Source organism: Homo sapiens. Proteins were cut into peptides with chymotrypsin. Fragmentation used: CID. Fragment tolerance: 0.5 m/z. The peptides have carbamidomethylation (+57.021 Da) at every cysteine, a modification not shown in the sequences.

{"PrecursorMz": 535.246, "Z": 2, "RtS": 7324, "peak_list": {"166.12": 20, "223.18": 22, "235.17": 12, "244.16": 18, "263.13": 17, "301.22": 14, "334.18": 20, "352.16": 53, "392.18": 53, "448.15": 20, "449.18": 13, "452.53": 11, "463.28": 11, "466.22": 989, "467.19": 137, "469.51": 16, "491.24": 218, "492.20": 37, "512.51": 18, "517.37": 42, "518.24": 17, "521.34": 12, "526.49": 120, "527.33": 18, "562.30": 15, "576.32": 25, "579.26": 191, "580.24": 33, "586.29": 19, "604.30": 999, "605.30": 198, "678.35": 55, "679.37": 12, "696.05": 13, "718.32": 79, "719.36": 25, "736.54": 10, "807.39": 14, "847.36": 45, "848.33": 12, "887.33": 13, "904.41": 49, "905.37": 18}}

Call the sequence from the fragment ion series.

Neutral precursor mass: 1068.477 Da, from m/z 535.246 at charge 2+.

y series, reading in from the C-terminus, initial value water plus a proton (19.018):
y1 166.12: +147.10 = F
y2 223.18: +57.06 = G
y3 352.16: +128.98 = E
y4 466.22: +114.06 = N
y5 579.26: +113.04 = L/I
y6 678.35: +99.09 = V
From the final y ion to the whole peptide (MH+): 391.13 = an unassigned stretch

Reading from the N-terminal end, the b series starts at a proton (1.007):
b 392.18: +391.17 = an unassigned stretch
b 491.24: +99.06 = V
b 604.30: +113.06 = L/I
b 718.32: +114.02 = N
b 847.36: +129.04 = E
b 904.41: +57.05 = G
How far from the last b ion to MH+ minus water? 147.06 = F

So far the sequence reads [391.17 Da]VLNEGF, with masses in place of the unread parts. L = Leu or Ile.

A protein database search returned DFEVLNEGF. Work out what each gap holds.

Gap 391.17 -> DFE (391.138)
Peptide mass: 1068.476 Da (calculated).

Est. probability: 99%
Fragment annotation: 166.12 (y1), 223.18 (y2), 352.16 (y3), 392.18 (b3), 466.22 (y4), 467.19 (y4 iso1), 491.24 (b4), 492.20 (b4 iso1), 526.49 (parent-H2O²⁺), 576.32 (a5), 579.26 (y5), 580.24 (y5 iso1), 604.30 (b5), 605.30 (b5 iso1), 678.35 (y6), 679.37 (y6 iso1), 718.32 (b6), 719.36 (b6 iso1), 847.36 (b7), 848.33 (b7 iso1), 904.41 (b8), 905.37 (b8 iso1)